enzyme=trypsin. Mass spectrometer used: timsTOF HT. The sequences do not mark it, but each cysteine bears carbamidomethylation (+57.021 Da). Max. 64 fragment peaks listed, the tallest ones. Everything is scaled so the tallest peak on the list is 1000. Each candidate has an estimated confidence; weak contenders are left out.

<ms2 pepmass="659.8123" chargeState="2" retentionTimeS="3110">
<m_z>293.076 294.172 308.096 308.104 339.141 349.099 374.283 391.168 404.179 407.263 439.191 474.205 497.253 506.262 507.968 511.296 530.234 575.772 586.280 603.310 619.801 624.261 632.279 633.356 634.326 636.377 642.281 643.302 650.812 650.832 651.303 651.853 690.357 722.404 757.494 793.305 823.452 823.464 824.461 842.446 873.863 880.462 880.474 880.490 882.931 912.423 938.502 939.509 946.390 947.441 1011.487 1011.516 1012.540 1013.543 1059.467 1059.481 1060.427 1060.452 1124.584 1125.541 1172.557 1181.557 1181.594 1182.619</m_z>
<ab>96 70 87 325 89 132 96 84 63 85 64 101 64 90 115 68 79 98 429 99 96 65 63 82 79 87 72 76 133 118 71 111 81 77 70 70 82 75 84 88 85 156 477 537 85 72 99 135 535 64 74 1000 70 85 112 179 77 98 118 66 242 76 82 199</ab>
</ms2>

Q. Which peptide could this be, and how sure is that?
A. FCMGTSDLLFK
Chance of being right: 0.99

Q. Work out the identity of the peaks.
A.
ion	m/z
y3	407.263
y6	722.404
y7	823.452
y8	880.474
y9	1011.516
y9 2+	506.262
y10 2+	586.280
b2	308.104
y9-H2O 2+	497.253
prec-NH3 2+	651.303
internal-CMG	349.099
y7 isotope	824.461
Probable co-eluting peptide: HGWGFTMEILK [z=2] - y8 938.502, b8 946.390, b9 1059.467, b10 1172.557, y10 1181.594